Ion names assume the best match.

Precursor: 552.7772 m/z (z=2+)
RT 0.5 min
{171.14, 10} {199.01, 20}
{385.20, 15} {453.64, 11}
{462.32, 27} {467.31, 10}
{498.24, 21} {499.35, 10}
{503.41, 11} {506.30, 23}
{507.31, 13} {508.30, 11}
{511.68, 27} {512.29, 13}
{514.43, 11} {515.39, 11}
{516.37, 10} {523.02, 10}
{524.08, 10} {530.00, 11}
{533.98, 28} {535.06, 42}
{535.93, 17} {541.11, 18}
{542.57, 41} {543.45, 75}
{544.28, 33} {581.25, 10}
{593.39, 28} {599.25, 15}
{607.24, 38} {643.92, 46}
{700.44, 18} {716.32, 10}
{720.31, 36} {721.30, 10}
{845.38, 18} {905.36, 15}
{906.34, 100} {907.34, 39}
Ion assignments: 506.30 [y4], 607.24 [y5], 720.31 [y6], 906.34 [y8], 453.64 [y8 2+], 503.41 [y9 2+], 199.01 [b2], 385.20 [b4], 498.24 [b5], 599.25 [b6], 581.25 [b6-H2O], 171.14 [a2], 543.45 [prec-H2O 2+], 721.30 [y6 M+1], 907.34 [y8 M+1]
Candidates:
1) VVGELTN(+0.98)TDR - 95%
Mass error: -5.4 ppm | Bond coverage: 5 of 9 | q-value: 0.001 | Residues whose order the peaks leave open: G3-E4, N7-R10

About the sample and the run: Protease for the digest: trypsin. Instrument = LTQ Orbitrap Velos. Fragment tolerance: 0.5 m/z.